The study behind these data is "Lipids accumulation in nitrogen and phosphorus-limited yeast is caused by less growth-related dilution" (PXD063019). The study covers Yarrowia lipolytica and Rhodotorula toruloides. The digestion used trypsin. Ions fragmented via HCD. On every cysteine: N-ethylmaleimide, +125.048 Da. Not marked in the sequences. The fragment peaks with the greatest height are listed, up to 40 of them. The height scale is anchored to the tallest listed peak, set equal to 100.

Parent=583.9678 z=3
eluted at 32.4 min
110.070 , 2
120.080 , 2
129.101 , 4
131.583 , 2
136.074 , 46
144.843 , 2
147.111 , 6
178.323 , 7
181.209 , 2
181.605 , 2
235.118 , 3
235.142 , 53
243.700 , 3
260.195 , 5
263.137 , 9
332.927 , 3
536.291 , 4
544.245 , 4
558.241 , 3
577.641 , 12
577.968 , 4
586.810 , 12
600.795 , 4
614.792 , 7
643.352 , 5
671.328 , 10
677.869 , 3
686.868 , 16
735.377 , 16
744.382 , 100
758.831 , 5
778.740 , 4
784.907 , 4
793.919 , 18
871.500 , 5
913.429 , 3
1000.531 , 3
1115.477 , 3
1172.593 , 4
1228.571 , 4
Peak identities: 110.070 immonium H, 129.101 y1-H2O, 136.074 immonium Y, 147.111 y1, 235.142 a2, 260.195 y2, 263.137 b2, 536.291 y9^2, 577.968 precursor-H2O^3, 586.810 y10^2, 643.352 y11^2, 677.869 y12-H2O^2, 686.868 y12^2, 735.377 y13-H2O^2, 744.382 y13^2, 784.907 y14-H2O^2, 793.919 y14^2, 871.500 y7, 1000.531 y8
Putative peptide: YVDSLTAEHHSHLLK
Est. probability: 0.99
Molecular formula: C78H120N22O24; Calculated monoisotopic mass: 1748.8846 Da; Mass error: -1.7 ppm; Share of listed intensity explained: 78%; Backbone bonds with an ion: 10 of 14; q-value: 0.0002; Measured neutral mass: 1748.882 Da; Order not shown by the fragments: H9-L13